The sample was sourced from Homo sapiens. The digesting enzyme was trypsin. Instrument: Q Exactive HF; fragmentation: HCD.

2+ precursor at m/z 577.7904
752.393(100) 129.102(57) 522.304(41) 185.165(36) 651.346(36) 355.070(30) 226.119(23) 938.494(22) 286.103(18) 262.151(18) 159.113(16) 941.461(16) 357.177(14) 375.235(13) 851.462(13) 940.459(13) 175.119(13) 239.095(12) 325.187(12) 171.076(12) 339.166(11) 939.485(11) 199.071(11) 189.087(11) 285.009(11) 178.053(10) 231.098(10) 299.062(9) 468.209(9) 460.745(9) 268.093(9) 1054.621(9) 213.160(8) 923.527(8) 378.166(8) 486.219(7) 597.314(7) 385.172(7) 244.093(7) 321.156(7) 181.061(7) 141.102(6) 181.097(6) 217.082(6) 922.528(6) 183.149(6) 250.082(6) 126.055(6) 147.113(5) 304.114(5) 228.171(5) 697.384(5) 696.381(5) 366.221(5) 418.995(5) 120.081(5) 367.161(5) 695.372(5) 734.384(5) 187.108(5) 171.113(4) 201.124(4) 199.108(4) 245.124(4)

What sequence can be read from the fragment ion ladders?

In neutral form, the 2+ precursor at m/z 577.7904 has a mass of 1153.566 Da.

y series (read from the C-terminus; start 19.018, water plus a proton):
y1 175.119: +156.101 = R
y2 262.151: +87.032 = S
y3 375.235: +113.084 = L/I
y4 522.304: +147.069 = F
y5 651.346: +129.042 = E
y6 752.393: +101.047 = T
y7 851.462: +99.069 = V
y8 938.494: +87.032 = S
What is left from the last y ion to MH+: 216.08 = a gap (could be D + T, or E + S, in either order)

b ions, from the N-terminus, starting at a proton (1.007):
b2 217.082: +216.075 = a gap (could be D + T, or E + S, in either order)
b3 304.114: +87.032 = S

Reading, N- to C-terminus: [216.075]SVTEFLSR (unresolved stretches are given as masses). Read L as L or I.

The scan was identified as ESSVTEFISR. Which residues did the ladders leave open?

216.075: ES, 216.075 by calculation
Whole peptide: calculated 1153.562 Da, measured 1153.566.

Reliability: secure
Fragment assignments:
120.081 → immonium F
159.113 → internal SV-CO
175.119 → y(1)
187.108 → internal SV
189.087 → a(2)
199.071 → b(2)-H2O
201.124 → internal VT
217.082 → b(2)
231.098 → internal TE
245.124 → y(2)-NH3
262.151 → y(2)
286.103 → b(3)-H2O
304.114 → b(3)
375.235 → y(3)
378.166 → internal TEF
385.172 → b(4)-H2O
460.745 → y(8)-H2O²⁺
486.219 → b(5)-H2O
522.304 → y(4)
651.346 → y(5)
734.384 → y(6)-H2O
752.393 → y(6)
851.462 → y(7)
938.494 → y(8)